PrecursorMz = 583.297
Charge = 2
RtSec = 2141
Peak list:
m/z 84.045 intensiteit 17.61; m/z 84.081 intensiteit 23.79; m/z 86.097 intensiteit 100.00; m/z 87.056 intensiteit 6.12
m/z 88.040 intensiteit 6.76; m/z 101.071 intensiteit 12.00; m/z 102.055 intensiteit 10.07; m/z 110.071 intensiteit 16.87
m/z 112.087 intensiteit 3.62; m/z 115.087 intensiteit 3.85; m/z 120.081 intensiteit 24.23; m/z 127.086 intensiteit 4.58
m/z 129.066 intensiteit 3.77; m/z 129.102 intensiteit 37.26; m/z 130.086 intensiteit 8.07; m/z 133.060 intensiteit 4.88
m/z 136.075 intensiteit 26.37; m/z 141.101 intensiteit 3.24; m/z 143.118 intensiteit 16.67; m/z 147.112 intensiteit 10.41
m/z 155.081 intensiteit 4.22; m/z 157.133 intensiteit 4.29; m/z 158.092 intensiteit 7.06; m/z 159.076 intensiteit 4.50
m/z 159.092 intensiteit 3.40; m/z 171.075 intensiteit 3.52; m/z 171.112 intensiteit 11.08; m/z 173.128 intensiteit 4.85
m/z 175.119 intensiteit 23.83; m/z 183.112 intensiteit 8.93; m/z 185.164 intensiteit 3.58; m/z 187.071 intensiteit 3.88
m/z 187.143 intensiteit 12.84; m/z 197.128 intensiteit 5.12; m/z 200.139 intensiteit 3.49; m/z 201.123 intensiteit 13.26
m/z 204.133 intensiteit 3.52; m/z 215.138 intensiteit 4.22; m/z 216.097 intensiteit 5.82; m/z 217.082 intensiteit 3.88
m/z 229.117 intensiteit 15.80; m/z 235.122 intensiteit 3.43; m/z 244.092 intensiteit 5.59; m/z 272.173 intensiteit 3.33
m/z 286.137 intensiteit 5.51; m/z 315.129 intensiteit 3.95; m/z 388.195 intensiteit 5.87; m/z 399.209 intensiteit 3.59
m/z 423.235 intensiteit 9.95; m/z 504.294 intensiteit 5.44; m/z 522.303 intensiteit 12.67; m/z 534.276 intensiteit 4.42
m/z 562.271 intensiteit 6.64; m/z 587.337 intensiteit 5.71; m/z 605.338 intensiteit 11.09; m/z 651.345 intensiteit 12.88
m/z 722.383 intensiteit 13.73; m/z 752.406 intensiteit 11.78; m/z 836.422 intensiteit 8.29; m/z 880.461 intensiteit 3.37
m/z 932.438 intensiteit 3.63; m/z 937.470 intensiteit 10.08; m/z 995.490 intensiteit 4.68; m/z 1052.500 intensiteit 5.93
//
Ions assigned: 175.119: y1+ +R | 423.235: y3+ +FT | 522.303: y4+ +V | 651.345: y5+ +E | 722.383: y6+ +A | 836.422: y7+ +N | 937.470: y8+ +T | 1052.500: y9+ +D | 229.117: b2+ +LD | 158.092: y1-NH3+ | 504.294: y4-H2O+ | 201.123: a2+ | 216.097: TN internal | 217.082: DT internal | 315.129: NAE internal | 84.045: imm. E-H2O | 86.097: imm. L/I | 87.056: imm. N | 88.040: imm. D | 102.055: imm. E | 112.087: imm. R-NH3 | 120.081: imm. F
Suggested sequence: LDTNAEVFTR (confidence 0.99)
Modifications: none; Molecular formula: C50H80N14O18; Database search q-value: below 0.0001; Observed mass: 1164.579 Da

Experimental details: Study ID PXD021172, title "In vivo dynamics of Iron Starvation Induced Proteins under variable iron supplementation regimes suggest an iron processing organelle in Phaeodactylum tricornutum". Derived from Phaeodactylum tricornutum. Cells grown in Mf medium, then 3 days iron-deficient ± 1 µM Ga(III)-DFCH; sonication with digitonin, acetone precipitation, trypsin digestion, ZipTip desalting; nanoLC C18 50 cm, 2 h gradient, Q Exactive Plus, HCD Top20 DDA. Proteins were digested with trypsin. The mass spectrometer was Q Exactive Plus.